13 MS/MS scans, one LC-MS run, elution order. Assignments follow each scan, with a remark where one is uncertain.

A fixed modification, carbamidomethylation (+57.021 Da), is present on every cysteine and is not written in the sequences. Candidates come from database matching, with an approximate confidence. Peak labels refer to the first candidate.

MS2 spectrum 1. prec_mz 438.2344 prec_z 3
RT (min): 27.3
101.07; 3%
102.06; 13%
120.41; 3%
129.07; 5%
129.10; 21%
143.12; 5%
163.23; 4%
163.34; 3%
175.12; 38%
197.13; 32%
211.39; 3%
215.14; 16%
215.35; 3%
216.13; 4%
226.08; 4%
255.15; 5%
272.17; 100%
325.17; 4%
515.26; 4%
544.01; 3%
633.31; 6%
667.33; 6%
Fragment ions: 101.07 = immonium Q; 175.12 = y1; 197.13 = b2-18; 215.14 = b2; 255.15 = y2-17; 272.17 = y2
Peptide matches:
- TLGTPTQPGSTPR | 90%

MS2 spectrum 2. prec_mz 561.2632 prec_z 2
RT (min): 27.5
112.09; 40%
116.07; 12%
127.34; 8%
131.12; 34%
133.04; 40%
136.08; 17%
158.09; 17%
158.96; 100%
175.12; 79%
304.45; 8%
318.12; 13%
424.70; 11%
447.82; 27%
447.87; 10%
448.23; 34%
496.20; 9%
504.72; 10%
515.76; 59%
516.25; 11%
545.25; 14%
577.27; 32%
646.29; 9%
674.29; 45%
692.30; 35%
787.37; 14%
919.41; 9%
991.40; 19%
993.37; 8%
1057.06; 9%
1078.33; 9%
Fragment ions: 112.09 = immonium R-17; 133.04 = immonium C(cam); 158.09 = y1-17; 175.12 = y1; 318.12 = y2-17; 424.70 = y6^2; 448.23 = y3; 496.20 = y7-17^2; 504.72 = y7^2; 545.25 = b4; 577.27 = y4; 646.29 = a5; 674.29 = b5; 692.30 = y5; 787.37 = b6; 991.40 = y7-17
Peptide matches:
- LCRDELCR | 99%

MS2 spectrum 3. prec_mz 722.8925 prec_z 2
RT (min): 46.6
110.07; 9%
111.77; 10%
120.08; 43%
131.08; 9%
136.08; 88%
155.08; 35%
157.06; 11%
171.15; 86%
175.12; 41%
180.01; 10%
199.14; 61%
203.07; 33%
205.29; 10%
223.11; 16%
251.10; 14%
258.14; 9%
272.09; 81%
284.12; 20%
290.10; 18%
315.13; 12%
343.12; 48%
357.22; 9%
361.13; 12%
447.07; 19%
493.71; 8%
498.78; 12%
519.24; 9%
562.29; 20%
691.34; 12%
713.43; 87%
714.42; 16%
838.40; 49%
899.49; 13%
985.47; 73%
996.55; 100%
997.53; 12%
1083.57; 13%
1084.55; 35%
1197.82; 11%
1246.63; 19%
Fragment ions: 136.08 = immonium Y; 155.08 = internal PG; 171.15 = a2; 175.12 = y1; 199.14 = b2; 223.11 = internal YS-28; 251.10 = internal YS; 258.14 = internal GTV; 284.12 = internal PGE; 357.22 = y7^2; 498.78 = y10^2; 713.43 = y7; 899.49 = y9; 996.55 = y10; 1083.57 = y11; 1246.63 = y12
Peptide matches:
- VVYSPGEPLAGTVR | 90%

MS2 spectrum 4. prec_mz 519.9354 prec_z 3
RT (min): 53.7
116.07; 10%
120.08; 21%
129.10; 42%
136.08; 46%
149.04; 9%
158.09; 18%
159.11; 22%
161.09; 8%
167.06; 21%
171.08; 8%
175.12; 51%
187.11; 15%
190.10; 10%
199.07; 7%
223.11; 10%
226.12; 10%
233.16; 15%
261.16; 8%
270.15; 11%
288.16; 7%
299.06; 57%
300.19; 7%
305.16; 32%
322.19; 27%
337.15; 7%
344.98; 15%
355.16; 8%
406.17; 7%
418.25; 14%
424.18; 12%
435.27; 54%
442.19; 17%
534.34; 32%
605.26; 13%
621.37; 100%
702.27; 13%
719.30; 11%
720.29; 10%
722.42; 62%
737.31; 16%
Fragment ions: 120.08 = immonium F; 136.08 = immonium Y; 158.09 = y1-17; 159.11 = internal SV-28; 175.12 = y1; 187.11 = internal SV; 233.16 = internal LF-28; 261.16 = internal LF; 270.15 = internal VTS-18; 288.16 = internal VTS; 300.19 = internal SVL; 305.16 = y2-17; 322.19 = y2; 355.16 = b3-18; 418.25 = y3-17; 435.27 = y3; 442.19 = b4-18; 534.34 = y4; 605.26 = b5-18; 621.37 = y5; 719.30 = b6-18; 720.29 = b6-17; 722.42 = y6; 737.31 = b6
Peptide matches:
- EDKSYNVTSVLFR | 99%

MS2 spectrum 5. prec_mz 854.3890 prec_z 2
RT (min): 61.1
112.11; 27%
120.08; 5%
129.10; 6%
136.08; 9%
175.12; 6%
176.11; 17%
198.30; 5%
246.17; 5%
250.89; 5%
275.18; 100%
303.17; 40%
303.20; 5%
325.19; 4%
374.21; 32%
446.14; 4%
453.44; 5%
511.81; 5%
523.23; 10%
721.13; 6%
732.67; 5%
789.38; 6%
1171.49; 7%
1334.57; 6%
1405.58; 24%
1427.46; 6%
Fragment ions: 175.12 = y1; 374.21 = y4; 1334.57 = b11; 1405.58 = b12
Peptide matches:
- LIQEEM[Oxidation]EVCGEAAGR | 60%
- other | 40%

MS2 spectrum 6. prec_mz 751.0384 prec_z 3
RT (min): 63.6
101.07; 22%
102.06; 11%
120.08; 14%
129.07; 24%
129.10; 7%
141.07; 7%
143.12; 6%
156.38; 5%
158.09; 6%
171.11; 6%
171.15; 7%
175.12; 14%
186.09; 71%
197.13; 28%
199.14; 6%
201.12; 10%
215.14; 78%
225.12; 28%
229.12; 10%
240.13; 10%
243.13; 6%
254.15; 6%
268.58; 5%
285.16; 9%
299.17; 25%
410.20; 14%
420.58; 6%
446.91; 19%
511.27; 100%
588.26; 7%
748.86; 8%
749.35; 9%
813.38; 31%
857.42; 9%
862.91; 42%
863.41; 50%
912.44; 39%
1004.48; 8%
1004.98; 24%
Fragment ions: 101.07 = immonium Q; 102.06 = a1; 120.08 = immonium F; 143.12 = internal LG-28; 158.09 = y1-17; 171.11 = internal LG; 171.15 = internal VV-28; 175.12 = y1; 186.09 = internal GQ; 199.14 = internal VV; 201.12 = internal SL; 215.14 = a2; 225.12 = b2-18; 229.12 = internal VE; 243.13 = b2; 285.16 = internal GQV; 299.17 = internal LGQ; 410.20 = b4-18; 511.27 = y8^2; 588.26 = y4-17; 748.86 = y12^2; 749.35 = y12^2 iso1; 813.38 = y13^2; 862.91 = y14^2; 863.41 = y14^2 iso1; 912.44 = y15^2; 1004.98 = y17^2
Peptide matches:
- ELGQVVECSLDFGLVCRNR | 90%

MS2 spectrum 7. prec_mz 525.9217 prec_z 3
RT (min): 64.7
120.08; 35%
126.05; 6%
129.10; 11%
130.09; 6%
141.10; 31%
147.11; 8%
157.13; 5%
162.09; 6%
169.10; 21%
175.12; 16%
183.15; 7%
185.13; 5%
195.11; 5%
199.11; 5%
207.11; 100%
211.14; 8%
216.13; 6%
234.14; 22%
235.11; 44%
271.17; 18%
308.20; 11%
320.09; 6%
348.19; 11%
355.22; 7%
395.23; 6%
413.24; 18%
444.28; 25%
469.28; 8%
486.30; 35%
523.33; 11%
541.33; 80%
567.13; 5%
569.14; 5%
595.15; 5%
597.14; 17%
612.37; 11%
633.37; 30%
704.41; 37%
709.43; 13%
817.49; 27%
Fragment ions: 120.08 = immonium F; 129.10 = y1-18; 130.09 = y1-17; 147.11 = y1; 183.15 = a2; 211.14 = b2; 469.28 = y4-17; 486.30 = y4; 633.37 = y5
Peptide matches:
- IPESSDPGCFPKNK | 90%

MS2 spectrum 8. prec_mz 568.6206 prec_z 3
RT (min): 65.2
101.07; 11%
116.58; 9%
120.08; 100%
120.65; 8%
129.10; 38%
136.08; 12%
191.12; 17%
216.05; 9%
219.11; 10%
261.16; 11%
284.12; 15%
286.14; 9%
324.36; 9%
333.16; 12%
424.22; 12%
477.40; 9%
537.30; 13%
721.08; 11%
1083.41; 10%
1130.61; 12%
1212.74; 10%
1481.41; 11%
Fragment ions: 101.07 = immonium Q; 120.08 = immonium F; 129.10 = y1-18; 136.08 = immonium Y; 191.12 = a2; 219.11 = b2; 261.16 = y2; 284.12 = internal PGE; 286.14 = internal GEV; 333.16 = internal FGQ; 424.22 = y3; 537.30 = y4
Peptide matches:
- AFGQFFSPGEVIYNK | 90%

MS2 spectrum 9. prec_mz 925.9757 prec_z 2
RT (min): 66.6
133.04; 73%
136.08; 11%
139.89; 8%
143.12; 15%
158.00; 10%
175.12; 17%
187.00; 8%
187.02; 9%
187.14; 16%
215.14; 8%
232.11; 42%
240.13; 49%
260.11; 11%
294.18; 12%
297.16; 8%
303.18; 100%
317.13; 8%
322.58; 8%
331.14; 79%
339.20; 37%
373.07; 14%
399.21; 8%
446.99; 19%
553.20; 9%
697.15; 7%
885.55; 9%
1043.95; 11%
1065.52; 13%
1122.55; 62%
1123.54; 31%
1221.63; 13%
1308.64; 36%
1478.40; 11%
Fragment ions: 133.04 = immonium C(cam); 143.12 = a2; 175.12 = y1; 187.14 = internal LT-28; 215.14 = internal LT; 232.11 = internal CV-28; 260.11 = internal CV; 303.18 = y3; 331.14 = b3; 1065.52 = y10; 1122.55 = y11; 1221.63 = y12; 1308.64 = y13
Peptide matches:
- GLCVLSVGANLTTFDGAR | 90%

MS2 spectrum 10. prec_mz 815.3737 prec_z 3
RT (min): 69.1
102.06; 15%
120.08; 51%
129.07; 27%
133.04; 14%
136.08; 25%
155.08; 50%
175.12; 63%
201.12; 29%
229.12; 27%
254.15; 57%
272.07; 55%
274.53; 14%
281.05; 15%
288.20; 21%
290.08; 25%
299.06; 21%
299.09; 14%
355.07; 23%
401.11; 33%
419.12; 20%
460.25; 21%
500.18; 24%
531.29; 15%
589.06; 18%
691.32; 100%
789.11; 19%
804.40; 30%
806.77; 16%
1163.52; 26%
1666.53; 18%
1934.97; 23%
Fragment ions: 102.06 = a1; 120.08 = immonium F; 129.07 = internal AG; 133.04 = immonium C(cam); 136.08 = immonium Y; 155.08 = internal PG; 175.12 = y1; 201.12 = internal VT; 229.12 = internal EV; 254.15 = internal PGV; 272.07 = b2-18; 290.08 = b2; 401.11 = b3-18; 419.12 = b3; 460.25 = y4; 500.18 = b4-18; 531.29 = y5; 691.32 = y6; 804.40 = y7; 1163.52 = y10
Peptide matches:
- ECEVFYPGVVTNNMICAGLDR | 90%

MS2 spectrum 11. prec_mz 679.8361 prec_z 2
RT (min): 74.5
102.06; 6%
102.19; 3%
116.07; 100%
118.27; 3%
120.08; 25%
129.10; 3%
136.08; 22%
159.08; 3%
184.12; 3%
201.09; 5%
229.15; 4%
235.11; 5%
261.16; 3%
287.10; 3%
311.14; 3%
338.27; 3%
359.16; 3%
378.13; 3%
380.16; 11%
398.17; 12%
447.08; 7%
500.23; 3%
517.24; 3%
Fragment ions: 102.06 = immonium E; 116.07 = y1; 120.08 = immonium F; 136.08 = immonium Y; 159.08 = internal SA; 201.09 = internal AE; 229.15 = y2; 235.11 = b2; 261.16 = internal FL; 359.16 = internal SAEA; 380.16 = b3-18; 398.17 = b3
Peptide matches:
- FSYFLNSAEALP | 90%

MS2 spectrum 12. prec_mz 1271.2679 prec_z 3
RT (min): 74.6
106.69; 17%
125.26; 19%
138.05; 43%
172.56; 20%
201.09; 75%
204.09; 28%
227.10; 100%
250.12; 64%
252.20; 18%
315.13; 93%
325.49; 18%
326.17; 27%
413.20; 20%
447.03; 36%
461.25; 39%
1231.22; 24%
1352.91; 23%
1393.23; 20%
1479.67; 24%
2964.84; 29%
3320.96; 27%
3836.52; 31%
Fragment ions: 201.09 = b2; 315.13 = b3; 326.17 = internal PEV; 413.20 = internal PEVS; 461.25 = y4; 1479.67 = y13
Peptide matches:
- AENYPEVSIDQVGQVLTCSLETGLTCKNEDQTGR | 60%
- other | 40%

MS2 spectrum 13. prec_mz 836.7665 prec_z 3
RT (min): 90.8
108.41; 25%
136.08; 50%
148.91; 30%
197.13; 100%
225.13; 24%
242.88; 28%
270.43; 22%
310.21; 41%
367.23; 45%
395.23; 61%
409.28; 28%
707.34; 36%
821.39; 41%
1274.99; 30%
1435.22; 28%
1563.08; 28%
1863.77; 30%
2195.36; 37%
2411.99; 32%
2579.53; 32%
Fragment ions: 136.08 = immonium Y; 197.13 = a2; 225.13 = b2; 310.21 = internal PVL; 367.23 = a4; 395.23 = b4; 707.34 = y6; 821.39 = y7
Peptide matches:
- [Gln->pyro-Glu]-QIGLYPVLVIDSSGYVNPNYTGR | 60%
- other | 40%

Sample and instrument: The sample material stems from Homo sapiens. Conditions of this sample: material: well-differentiated pediatric bronchial epithelial cell culture secretome; time: 96 hours post-infection. Peptides were generated by digestion with trypsin. Instrument: Q Exactive; fragmentation: HCD.